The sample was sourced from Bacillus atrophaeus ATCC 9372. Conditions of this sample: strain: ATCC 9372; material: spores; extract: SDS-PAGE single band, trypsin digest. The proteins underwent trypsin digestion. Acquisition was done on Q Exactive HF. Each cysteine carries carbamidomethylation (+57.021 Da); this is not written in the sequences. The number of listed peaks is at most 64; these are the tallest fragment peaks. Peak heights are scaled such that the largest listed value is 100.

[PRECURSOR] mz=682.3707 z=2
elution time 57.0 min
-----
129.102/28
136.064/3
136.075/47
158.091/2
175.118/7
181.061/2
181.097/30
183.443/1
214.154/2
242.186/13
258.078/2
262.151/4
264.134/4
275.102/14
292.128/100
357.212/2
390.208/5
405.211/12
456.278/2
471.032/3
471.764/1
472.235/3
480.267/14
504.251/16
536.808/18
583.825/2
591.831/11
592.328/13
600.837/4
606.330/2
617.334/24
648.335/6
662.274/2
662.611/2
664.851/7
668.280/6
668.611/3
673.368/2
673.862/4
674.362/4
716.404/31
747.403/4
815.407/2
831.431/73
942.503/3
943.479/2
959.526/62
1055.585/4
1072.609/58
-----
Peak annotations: 175.118 (y1) | 262.151 (y2) | 390.208 (y3) | 504.251 (y4) | 617.334 (y5) | 716.404 (y6) | 831.431 (y7) | 959.526 (y8) | 480.267 (y8^2) | 1072.609 (y9) | 536.808 (y9^2) | 600.837 (y10^2) | 292.128 (b2) | 405.211 (b3) | 648.335 (b5) | 747.403 (b6) | 158.091 (y1-NH3) | 942.503 (y8-NH3) | 1055.585 (y9-NH3) | 591.831 (y10-H2O^2) | 592.328 (y10-NH3^2) | 275.102 (b2-NH3) | 264.134 (a2) | 673.368 (precursor-H2O^2) | 242.186 (IK internal) | 357.212 (IKD internal) | 456.278 (IKDV internal) | 136.075 (immonium Y)
Putative peptide: YQIKDVINQSR
Assignment confidence: near certain, 99%
Competing matches: none
Modifications: none
Chemical formula: C59H98N18O19
Error: +0.9 ppm
Cleavages seen: 10 of 10
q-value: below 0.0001
Taxon: Bacillus atrophaeus
Observed mass: 1362.727 Da
Order not fixed by the main ion series: none